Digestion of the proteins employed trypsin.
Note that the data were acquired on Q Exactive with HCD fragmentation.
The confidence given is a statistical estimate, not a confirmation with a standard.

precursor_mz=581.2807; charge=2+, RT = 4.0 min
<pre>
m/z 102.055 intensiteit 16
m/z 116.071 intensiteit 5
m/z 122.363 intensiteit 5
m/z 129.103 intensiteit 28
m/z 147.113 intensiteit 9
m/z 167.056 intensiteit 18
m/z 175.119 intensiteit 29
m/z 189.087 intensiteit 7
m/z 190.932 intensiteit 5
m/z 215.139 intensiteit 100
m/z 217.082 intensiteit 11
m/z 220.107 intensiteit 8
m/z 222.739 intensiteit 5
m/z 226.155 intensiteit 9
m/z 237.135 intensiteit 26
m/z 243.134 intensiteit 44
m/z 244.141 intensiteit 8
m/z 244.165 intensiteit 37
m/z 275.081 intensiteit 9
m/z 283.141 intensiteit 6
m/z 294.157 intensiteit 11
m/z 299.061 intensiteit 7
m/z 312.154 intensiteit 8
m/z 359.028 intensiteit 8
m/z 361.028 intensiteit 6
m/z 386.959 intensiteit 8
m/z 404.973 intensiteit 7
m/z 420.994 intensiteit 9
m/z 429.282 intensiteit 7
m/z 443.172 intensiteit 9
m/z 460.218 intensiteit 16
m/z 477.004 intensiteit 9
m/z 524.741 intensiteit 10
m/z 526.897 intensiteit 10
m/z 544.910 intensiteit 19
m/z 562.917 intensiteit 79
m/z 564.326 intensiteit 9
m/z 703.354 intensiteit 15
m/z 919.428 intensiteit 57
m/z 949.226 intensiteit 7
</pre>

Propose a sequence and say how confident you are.
LESEC[+57.0215]NGKPK
Match probability: 99%

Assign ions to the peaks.
a2+: 215.139
y8+: 919.428
b2+: 243.134
y2+: 244.165
y1-H2O+: 129.103
y8++: 460.218
Imm-E: 102.055
y6+: 703.354
internal-ES: 217.082
y9++: 524.741
y1+: 147.113
y2-H2O+: 226.155
internal-C[+57.0215]N: 275.081
b3-H2O+: 312.154
internal-ES-CO: 189.087
y4+: 429.282

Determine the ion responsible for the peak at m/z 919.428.
Ion: y8+. m/z: 919.428. Corresponds to the last 8 residues (SECNGKPK), charge 1+.

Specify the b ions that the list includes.
b2.